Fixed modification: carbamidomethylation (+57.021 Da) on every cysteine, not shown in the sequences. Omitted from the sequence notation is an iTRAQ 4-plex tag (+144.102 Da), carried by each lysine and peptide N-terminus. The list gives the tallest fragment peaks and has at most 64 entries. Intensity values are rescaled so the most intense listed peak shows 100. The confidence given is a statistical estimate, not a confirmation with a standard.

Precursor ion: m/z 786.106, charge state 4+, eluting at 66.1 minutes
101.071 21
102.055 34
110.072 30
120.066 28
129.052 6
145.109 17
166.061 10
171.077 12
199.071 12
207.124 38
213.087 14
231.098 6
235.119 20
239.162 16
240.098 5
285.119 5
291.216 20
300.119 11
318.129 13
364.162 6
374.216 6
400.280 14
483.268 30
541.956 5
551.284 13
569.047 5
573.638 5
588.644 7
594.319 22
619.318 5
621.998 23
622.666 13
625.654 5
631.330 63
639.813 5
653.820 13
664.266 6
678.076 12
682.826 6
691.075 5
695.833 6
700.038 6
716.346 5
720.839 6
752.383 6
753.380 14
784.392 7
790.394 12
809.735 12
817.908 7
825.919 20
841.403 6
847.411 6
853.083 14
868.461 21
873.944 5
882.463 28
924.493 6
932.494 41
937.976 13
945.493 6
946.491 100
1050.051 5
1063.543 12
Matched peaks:
ion	m/z
y1 +T	120.066
b2 +VR	400.280
b9^2	619.318
b12^2 +REQ	825.919
b13^2 +L	882.463
b13^3	588.644
b14^2 +Q	946.491
b14^3	631.330
b16^2 +PH	1063.543
b17^3 +E	752.383
b18^3 +N	790.394
y1-H2O	102.055
y2-H2O	231.098
y3-H3PO4	318.129
b11-NH3^2	753.380
b13-NH3^2	873.944
b14-NH3^2	937.976
int. PH-CO	207.124
int. PH	235.119
int. PHE	364.162
int. PHENGE	664.266
immonium Q	101.071
immonium H	110.072
intact tag	145.109
Candidate: VRPPQEEQEREQLQPHENGEGNS(ph)ET
Assignment confidence: highly likely
Modified residues: phosphorylation on S23; Share of listed intensity explained: 54%; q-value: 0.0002; From protein: Integrin alpha-V (Itgav, P43406); Precursor neutral mass: 3140.395 Da

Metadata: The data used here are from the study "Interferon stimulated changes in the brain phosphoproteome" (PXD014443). Organism of origin: Mus musculus. Experimental condition: material: primary astrocytes; extract: singly phosphorylated peptides; fraction: 2. Protease used: trypsin. Data were collected on Q Exactive.